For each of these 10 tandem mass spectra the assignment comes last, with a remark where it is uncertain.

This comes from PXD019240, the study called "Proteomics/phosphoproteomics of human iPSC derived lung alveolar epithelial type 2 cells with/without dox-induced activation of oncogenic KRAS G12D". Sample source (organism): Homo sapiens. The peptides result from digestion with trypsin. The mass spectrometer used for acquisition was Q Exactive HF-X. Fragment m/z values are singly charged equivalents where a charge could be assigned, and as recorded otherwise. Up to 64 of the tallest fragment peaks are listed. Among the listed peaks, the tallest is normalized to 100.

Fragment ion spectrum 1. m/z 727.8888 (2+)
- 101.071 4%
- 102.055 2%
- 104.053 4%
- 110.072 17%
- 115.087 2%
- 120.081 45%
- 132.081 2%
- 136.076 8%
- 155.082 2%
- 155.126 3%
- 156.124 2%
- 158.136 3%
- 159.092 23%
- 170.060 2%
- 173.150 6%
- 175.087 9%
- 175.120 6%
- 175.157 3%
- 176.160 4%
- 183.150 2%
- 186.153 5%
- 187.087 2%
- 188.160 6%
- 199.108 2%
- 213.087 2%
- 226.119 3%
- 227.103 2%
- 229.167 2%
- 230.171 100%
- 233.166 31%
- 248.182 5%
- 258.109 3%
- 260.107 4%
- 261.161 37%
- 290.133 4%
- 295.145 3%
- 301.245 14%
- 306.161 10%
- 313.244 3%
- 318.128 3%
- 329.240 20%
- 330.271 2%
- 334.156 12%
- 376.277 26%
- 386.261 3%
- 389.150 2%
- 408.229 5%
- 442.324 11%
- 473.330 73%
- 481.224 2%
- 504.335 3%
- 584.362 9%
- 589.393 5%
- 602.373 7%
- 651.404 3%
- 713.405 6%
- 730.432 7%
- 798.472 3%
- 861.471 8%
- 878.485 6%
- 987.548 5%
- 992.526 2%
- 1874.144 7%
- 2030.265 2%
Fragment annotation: 101.071 is Q immonium, 102.055 is E immonium, 104.053 is M immonium, 120.081 is F immonium, 159.092 is W immonium, 199.108 is int EP-CO, 227.103 is int EP, 230.171 is whole tag, 233.166 is a2, 258.109 is int QE, 260.107 is int MQ, 261.161 is b2, 290.133 is int WM-CO, 295.145 is int FF, 306.161 is int FW-CO, 318.128 is int WM, 334.156 is int FW, 376.277 is y1, 389.150 is int MQE, 408.229 is b3, 473.330 is y2, 481.224 is int FFW, 584.362 is y3-H2O, 602.373 is y3, 713.405 is y4-NH3, 730.432 is y4, 861.471 is y5
Interpretation: LFFWMQEPK(tmt)
How sure: 0.99
Intensity explained: 70%
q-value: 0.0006
Order taken from the database: L1-F2

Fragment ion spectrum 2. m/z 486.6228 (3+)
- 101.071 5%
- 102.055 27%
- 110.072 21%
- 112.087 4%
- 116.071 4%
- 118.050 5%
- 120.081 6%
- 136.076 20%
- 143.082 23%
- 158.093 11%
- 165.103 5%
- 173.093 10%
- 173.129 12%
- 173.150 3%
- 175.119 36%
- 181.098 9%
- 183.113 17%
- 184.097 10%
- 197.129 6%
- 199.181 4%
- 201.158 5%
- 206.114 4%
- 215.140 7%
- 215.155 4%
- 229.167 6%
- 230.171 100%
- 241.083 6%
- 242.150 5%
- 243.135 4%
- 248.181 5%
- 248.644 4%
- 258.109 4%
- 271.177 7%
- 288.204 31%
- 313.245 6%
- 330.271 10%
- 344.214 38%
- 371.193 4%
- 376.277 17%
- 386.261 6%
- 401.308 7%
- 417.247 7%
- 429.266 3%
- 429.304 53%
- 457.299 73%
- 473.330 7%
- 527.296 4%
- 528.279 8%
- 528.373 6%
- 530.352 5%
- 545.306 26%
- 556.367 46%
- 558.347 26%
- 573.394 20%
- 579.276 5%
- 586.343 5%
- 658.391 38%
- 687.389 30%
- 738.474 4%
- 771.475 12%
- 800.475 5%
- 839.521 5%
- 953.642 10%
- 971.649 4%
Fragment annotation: 101.071 is Q immonium, 102.055 is E immonium, 112.087 is R-NH3 immonium, 158.093 is y1-NH3, 175.119 is y1, 215.155 is b2^2, 230.171 is whole tag, 271.177 is y2-NH3, 288.204 is y2, 330.271 is a1, 371.193 is int LQE, 401.308 is a2, 417.247 is y3, 429.304 is b2, 527.296 is y4-H2O, 528.279 is y4-NH3, 530.352 is a3, 545.306 is y4, 558.347 is b3, 658.391 is y5, 687.389 is b4, 771.475 is y6, 800.475 is b5
Interpretation: K(tmt)AEELLQELR
How sure: 0.98
Intensity explained: 50%
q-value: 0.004
Order taken from the database: K1-A2

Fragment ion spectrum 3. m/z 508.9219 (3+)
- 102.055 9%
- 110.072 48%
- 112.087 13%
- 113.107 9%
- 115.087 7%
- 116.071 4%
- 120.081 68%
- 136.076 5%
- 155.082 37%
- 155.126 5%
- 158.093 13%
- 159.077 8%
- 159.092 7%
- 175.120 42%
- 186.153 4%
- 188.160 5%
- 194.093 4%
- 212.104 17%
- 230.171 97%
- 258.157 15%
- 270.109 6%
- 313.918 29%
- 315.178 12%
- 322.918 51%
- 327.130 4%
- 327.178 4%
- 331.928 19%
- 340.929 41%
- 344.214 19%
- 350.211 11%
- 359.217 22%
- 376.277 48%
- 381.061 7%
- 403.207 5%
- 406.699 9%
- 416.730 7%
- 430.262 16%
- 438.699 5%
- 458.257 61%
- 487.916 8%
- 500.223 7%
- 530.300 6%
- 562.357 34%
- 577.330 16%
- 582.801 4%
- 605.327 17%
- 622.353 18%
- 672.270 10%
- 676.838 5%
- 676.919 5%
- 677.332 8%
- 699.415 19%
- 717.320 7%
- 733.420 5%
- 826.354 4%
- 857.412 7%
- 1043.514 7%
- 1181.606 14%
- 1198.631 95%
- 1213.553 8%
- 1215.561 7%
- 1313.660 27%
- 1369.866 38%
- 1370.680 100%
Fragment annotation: 110.072 is H immonium, 112.087 is R-NH3 immonium, 155.082 is b2, 159.092 is W immonium, 194.093 is b3-H2O, 212.104 is b3, 230.171 is whole tag, 270.109 is int PGD, 327.130 is b4, 350.211 is y3^2, 376.277 is y1, 562.357 is y2, 676.838 is y10-H2O^2, 677.332 is y10-NH3^2, 699.415 is y3, 826.354 is b9, 1181.606 is y8-NH3, 1198.631 is y8, 1313.660 is y9, 1370.680 is y10
Interpretation: GPGDGGNRDHWK(tmt)
How sure: 0.95
Intensity explained: 47%
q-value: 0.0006
Order taken from the database: G1-P2, G5-D9

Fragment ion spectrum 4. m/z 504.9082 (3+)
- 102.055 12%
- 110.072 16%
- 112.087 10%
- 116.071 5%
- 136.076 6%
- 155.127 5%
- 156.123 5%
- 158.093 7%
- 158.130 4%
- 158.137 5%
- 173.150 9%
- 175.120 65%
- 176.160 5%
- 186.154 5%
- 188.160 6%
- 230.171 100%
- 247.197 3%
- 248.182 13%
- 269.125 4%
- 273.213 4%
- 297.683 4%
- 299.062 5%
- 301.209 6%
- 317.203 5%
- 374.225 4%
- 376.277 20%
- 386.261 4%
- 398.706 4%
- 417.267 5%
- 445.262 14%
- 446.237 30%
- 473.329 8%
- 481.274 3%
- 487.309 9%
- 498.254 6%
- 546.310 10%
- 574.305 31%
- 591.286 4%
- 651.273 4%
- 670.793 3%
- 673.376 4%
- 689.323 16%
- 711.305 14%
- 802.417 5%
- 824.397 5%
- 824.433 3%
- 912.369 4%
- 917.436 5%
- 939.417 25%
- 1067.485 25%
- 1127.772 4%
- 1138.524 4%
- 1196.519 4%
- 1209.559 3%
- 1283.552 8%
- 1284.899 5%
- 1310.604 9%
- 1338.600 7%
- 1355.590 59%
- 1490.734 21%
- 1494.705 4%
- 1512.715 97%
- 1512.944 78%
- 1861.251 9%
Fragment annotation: 102.055 is E immonium, 112.087 is R-NH3 immonium, 158.093 is y1-NH3, 175.120 is y1, 230.171 is whole tag, 317.203 is b1, 374.225 is b2, 417.267 is a3, 445.262 is b3, 446.237 is y4, 546.310 is a4, 574.305 is b4, 673.376 is b5, 689.323 is y7, 824.397 is b6, 939.417 is y9, 1067.485 is b9, 1138.524 is b10, 1196.519 is y12, 1209.559 is b11, 1310.604 is a12, 1338.600 is b12, 1512.715 is p
Interpretation: (tmt)-SGAEVEAGDAAER with a sodium ion in place of a proton (+21.982 Da) (unlocalised)
How sure: 0.90

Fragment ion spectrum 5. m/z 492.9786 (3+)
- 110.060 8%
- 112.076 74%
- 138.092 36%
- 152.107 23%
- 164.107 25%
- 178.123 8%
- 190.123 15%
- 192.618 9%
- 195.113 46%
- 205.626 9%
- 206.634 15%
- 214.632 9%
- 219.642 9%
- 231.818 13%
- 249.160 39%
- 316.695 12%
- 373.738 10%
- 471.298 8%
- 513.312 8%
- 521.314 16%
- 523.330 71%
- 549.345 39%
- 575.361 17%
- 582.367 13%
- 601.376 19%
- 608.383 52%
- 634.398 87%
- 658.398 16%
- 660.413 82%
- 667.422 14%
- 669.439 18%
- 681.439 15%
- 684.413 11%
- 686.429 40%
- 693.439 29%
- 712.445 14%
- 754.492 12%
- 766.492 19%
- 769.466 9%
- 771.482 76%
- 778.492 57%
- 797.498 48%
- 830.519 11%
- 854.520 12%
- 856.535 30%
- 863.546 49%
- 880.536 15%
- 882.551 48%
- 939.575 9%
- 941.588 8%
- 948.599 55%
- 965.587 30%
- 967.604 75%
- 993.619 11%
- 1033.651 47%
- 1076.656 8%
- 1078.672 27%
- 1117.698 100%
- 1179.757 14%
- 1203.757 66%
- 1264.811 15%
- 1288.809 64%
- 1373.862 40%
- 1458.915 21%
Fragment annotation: none
Interpretation: unidentified

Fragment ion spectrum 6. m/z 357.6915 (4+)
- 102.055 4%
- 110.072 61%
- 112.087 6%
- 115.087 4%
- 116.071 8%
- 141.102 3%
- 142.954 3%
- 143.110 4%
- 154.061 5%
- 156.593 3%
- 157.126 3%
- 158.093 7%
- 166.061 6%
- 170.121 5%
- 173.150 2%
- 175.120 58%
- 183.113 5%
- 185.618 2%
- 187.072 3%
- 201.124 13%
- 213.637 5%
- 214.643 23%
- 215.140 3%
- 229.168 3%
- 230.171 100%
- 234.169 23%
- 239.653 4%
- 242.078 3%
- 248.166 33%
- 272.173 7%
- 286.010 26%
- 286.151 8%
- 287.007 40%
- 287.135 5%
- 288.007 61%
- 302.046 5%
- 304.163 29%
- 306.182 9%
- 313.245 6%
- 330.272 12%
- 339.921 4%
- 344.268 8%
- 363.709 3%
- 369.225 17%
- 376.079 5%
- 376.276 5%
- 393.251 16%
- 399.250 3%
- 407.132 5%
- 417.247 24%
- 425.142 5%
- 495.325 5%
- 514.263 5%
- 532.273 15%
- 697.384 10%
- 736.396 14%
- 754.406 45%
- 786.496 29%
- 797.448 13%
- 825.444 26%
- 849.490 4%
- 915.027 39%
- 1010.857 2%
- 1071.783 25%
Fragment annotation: 102.055 is E immonium, 110.072 is H immonium, 112.087 is R-NH3 immonium, 158.093 is y1-NH3, 175.120 is y1, 230.171 is whole tag, 239.653 is b2-NH3^2, 248.166 is b2^2, 286.151 is y2-H2O, 287.135 is y2-NH3, 304.163 is y2, 330.272 is a1, 417.247 is y3, 495.325 is b2, 514.263 is y4-H2O, 532.273 is y4, 697.384 is b4, 736.396 is b5-H2O, 754.406 is b5, 797.448 is a6, 825.444 is b6
Interpretation: K(tmt)HDSGAADLER
How sure: 0.95
Intensity explained: 52%
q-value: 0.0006
Order taken from the database: K1-H2, D3-S4

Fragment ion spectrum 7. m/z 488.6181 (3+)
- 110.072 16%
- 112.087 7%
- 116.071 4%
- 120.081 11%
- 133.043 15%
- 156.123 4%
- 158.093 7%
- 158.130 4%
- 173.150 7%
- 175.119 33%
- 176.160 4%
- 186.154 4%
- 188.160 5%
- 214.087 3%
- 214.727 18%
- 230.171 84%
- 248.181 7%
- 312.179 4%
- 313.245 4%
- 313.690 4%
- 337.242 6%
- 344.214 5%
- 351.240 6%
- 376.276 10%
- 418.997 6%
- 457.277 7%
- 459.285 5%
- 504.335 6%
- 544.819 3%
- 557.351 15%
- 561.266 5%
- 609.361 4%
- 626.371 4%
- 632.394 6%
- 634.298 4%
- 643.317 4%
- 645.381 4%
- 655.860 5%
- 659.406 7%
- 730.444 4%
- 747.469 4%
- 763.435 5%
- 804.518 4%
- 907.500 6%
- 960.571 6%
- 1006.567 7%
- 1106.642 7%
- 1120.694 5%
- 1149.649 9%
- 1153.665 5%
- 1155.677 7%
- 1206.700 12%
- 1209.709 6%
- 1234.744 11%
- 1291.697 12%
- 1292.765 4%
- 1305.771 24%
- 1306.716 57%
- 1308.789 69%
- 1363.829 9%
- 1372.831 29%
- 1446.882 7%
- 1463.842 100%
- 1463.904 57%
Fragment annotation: 112.087 is R-NH3 immonium, 133.043 is C(cam) immonium, 158.093 is y1-NH3, 175.119 is y1, 230.171 is whole tag, 557.351 is b2, 659.406 is y4-NH3, 730.444 is y5-NH3, 747.469 is y5, 907.500 is y6, 1006.567 is y7, 1463.842 is p
Interpretation: (tmt)-K(succ)VC(cam)ASGK(tmt)R
How sure: 0.40

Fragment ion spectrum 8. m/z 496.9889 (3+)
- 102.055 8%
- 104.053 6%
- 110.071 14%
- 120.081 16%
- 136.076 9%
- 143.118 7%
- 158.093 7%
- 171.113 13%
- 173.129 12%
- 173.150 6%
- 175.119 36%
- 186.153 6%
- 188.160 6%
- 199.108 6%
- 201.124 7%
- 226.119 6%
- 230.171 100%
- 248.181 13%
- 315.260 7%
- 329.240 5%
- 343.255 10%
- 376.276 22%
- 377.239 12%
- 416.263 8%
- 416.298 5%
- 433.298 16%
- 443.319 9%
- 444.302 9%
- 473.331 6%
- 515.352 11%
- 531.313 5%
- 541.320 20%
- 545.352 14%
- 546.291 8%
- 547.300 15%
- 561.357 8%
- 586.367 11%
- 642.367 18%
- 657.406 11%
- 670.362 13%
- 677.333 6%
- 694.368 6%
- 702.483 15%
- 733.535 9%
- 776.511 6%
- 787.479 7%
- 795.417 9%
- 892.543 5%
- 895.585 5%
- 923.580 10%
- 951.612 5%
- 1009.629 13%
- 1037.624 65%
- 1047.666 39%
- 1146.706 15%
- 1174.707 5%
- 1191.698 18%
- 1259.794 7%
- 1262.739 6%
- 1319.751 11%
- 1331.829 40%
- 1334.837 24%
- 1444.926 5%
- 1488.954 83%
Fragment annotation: 102.055 is E immonium, 158.093 is y1-NH3, 175.119 is y1, 230.171 is whole tag, 315.260 is a1, 343.255 is b1, 416.263 is y5^2, 444.302 is b2, 515.352 is y2-NH3, 545.352 is b3, 702.483 is y4, 787.479 is b5, 1146.706 is y8, 1488.954 is p
Interpretation: (tmt)-ITTIEAVK(tmt)R
How sure: 0.85
Intensity explained: 35%
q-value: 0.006
Order taken from the database: A6-K8

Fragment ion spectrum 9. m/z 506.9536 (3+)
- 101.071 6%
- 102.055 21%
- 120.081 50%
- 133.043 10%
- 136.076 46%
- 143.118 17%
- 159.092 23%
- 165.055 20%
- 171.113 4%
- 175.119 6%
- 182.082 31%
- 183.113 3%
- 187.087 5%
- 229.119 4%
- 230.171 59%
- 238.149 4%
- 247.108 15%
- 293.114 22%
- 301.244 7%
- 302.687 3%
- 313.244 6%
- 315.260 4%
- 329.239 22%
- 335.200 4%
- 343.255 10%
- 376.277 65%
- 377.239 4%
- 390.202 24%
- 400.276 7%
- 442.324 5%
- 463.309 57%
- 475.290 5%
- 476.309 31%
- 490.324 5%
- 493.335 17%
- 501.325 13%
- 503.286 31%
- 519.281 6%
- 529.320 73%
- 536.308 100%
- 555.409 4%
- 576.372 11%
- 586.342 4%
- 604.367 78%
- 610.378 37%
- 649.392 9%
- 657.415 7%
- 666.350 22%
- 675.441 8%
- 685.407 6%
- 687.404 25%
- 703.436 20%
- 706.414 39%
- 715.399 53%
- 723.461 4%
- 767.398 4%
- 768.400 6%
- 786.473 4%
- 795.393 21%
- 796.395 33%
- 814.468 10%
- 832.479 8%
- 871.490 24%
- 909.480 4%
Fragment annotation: 102.055 is E immonium, 120.081 is F immonium, 133.043 is C(cam) immonium, 136.076 is Y immonium, 230.171 is whole tag, 376.277 is y1, 390.202 is b1, 463.309 is y2, 475.290 is a2, 503.286 is b2, 519.281 is int IYEI, 610.378 is y3, 666.350 is b3, 723.461 is y4, 767.398 is a4, 768.400 is a4 iso1, 795.393 is b4, 796.395 is b4 iso1
Interpretation: (tmt)-C(cam)IYEIFSK(tmt) at M+1
How sure: 0.99
Intensity explained: 39%
Order taken from the database: none

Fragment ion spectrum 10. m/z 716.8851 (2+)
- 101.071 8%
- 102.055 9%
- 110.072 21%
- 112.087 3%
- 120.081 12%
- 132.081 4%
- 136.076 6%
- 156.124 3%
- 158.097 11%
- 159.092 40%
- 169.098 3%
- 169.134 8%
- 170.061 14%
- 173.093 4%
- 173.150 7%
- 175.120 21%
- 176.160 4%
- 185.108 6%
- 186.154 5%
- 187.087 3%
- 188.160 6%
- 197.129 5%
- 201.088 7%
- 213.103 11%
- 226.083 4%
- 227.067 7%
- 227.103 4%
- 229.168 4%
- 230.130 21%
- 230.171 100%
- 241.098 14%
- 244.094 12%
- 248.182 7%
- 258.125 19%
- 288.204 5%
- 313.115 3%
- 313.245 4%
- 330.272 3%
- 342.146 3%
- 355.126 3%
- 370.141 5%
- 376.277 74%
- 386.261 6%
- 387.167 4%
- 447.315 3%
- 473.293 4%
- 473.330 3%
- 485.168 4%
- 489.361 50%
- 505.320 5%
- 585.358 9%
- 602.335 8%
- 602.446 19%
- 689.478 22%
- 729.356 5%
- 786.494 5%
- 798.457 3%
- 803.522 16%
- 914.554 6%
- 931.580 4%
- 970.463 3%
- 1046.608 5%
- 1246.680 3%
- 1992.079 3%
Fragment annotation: 101.071 is Q immonium, 102.055 is E immonium, 159.092 is W immonium, 173.093 is int AE-CO, 201.088 is int AE, 230.130 is a2, 230.171 is whole tag, 244.094 is int DQ, 258.125 is b2, 376.277 is y1, 387.167 is b3, 489.361 is y2, 602.446 is y3, 689.478 is y4, 786.494 is y5-NH3, 803.522 is y5, 914.554 is y6-NH3, 931.580 is y6, 1046.608 is y7, 1246.680 is y9
Interpretation: WAEDQNSLLK(tmt)
How sure: 0.99
Intensity explained: 61%
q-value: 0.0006
Order taken from the database: none